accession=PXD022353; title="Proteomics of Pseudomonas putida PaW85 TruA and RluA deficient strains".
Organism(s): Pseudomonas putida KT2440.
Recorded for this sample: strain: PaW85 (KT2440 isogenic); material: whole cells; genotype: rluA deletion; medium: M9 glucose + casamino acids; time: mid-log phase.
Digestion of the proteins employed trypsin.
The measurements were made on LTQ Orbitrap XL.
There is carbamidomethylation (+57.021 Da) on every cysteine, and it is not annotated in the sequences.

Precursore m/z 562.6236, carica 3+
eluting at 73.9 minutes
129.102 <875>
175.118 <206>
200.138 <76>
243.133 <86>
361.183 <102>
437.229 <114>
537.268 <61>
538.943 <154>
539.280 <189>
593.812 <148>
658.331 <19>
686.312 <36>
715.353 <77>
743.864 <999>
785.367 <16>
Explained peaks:
743.864  y14++
175.118  y1+
539.280  y15+++ 13C
538.943  y15+++
593.812  y11++
437.229  y8++
361.183  y3+
243.133  internal EL
715.353  y13++
200.138  b2+
537.268  y10++
686.312  y6-NH3+
658.331  y12++
Proposed peptides:
#1 AKGNELAEGIRADADR: 0.99
PTMs: none
Chemical formula: C68H116N24O26
Calculated monoisotopic mass: 1684.8493 Da
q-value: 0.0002
Protein match: Protein HflC (hflC, Q88DD6)
Protein's organism: Pseudomonas putida
Precursor neutral mass: 1684.849 Da